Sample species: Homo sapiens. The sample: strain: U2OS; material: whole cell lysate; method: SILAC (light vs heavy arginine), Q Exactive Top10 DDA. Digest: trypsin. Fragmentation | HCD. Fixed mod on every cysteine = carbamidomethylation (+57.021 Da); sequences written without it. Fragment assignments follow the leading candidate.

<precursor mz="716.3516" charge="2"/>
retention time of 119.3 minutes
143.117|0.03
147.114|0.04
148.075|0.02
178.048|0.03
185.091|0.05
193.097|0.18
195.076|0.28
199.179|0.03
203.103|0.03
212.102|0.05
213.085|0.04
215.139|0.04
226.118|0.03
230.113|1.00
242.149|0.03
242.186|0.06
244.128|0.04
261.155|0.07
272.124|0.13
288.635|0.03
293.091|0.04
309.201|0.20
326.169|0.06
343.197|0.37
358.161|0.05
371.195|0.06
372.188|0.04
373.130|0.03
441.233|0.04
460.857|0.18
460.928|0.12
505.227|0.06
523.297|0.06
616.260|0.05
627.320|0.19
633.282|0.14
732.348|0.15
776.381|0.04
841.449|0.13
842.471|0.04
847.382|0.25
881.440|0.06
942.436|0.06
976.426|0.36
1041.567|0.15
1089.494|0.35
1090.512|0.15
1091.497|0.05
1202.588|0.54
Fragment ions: 147.114: y1 | 212.102: b2-H2O | 213.085: b2-NH3 | 230.113: b2 | 242.149: int. QL | 244.128: y2-NH3 | 261.155: y2 | 326.169: b3-NH3 | 343.197: b3 | 358.161: y6-NH3^2+ | 372.188: y3-H2O | 505.227: y4 | 616.260: y5-NH3 | 633.282: y5 | 732.348: y6 | 847.382: y7 | 976.426: y8 | 1089.494: y9 | 1202.588: y10
Top hit: TQLLQ(+0.98)DVQDENK
Chance of being right: 0.99
Modified residues: deamidation on Q5; Molecular formula: C59H98N16O25; Calculated mass: 1430.6889 Da; Precursor mass error: -0.2 ppm; Matched intensity: 60%; Species: Homo sapiens; Neutral mass: 1430.689 Da; Residues the ladder does not order: T1-Q2, D9-E10